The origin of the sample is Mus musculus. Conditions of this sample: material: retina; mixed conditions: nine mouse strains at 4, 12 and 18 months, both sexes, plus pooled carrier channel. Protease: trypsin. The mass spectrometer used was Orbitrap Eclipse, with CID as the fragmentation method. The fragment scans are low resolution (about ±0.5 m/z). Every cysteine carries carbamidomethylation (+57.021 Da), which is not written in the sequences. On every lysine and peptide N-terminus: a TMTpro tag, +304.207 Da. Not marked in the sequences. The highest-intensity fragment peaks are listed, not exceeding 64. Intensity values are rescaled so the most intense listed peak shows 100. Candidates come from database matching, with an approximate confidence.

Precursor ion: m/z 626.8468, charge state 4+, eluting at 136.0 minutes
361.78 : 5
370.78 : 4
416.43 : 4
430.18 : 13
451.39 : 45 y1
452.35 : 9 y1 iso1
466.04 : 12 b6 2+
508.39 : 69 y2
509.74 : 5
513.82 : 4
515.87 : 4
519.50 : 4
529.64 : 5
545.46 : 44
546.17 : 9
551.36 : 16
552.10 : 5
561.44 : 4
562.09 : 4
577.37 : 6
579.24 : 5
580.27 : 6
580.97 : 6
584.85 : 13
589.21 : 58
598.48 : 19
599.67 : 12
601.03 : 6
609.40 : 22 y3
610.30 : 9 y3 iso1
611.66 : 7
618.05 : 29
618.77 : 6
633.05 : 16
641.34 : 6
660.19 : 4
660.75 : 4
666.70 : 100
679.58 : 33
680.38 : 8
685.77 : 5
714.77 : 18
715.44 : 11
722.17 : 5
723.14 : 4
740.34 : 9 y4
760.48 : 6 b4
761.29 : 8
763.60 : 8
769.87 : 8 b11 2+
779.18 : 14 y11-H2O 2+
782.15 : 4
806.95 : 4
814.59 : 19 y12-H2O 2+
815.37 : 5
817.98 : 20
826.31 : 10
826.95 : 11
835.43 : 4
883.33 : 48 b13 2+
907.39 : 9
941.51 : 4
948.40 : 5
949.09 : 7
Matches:
#1 HGFNVAQTMFTLLMTGK (0.99)
PTMs: only the fixed ones
Chemical formula: C101[13C]14H184N24[15N]4O29S2
Calculated monoisotopic mass: 2503.3577 Da
Explained intensity: 31%
Cleavages seen: 7 of 16
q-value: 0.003
Species: Mus musculus
Precursor neutral mass: 2503.358 Da
Residues whose order the peaks leave open: H1-N4, V5-A6, Q7-T11